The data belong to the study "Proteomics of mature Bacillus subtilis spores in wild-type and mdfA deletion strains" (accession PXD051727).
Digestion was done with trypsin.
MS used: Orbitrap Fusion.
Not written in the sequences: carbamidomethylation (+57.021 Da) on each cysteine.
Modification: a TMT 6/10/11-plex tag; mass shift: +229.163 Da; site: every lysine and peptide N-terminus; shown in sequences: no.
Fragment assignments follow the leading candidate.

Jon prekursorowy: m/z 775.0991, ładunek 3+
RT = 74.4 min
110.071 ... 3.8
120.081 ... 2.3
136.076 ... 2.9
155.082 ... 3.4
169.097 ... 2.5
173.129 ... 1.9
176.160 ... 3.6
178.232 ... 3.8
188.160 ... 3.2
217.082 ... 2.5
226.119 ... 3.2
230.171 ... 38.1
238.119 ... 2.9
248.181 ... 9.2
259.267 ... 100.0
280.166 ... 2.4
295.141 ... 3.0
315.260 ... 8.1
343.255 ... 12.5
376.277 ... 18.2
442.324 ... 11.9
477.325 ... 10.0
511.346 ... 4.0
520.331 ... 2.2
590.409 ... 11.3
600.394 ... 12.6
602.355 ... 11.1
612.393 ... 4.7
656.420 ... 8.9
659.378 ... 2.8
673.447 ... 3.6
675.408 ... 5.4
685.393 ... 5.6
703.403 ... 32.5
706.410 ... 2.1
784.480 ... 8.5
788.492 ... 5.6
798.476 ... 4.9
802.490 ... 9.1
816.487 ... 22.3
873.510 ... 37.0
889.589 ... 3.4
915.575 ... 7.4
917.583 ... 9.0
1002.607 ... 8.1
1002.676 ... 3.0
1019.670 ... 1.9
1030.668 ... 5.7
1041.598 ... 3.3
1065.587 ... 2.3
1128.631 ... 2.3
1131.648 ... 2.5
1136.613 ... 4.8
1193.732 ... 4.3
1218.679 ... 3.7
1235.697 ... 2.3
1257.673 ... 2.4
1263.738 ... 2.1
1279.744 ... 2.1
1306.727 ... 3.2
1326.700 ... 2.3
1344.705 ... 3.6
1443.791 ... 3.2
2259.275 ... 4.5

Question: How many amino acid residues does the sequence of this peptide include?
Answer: It has 17 residues.

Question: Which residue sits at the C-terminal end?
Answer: That is lysine (K).

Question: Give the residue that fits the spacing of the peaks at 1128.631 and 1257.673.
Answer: The gap equals 129.042 and corresponds to glutamate (E), which has a residue mass of 129.043.

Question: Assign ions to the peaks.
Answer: 226.119 (int. GPA); 230.171 (whole tag); 315.260 (a1); 343.255 (b1); 376.277 (y1); 442.324 (b2); 477.325 (y2); 590.409 (y3); 602.355 (b3); 673.447 (y4-64); 675.408 (a4); 685.393 (b4-18); 703.403 (b4); 788.492 (a5); 798.476 (b5-18); 802.490 (y5-64); 816.487 (b5); 873.510 (b6); 915.575 (y6-64); 1002.607 (y7-64); 1041.598 (b8); 1128.631 (b9); 1131.648 (y8-64); 1218.679 (y9-64); 1257.673 (b10); 1326.700 (b11-18); 1344.705 (b11); 1443.791 (y12-64)

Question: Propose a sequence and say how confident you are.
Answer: IVCTIGPASESIEM(+15.99)LTK
Certainty: 90%

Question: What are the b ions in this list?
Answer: b1, b2, b3, b4, b5, b6, b8, b9, b10 and b11.

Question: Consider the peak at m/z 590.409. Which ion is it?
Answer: At m/z 590.409: y3, corresponding to the last 3 residues (LTK), charge 1+.

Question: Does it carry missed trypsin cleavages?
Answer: There are none.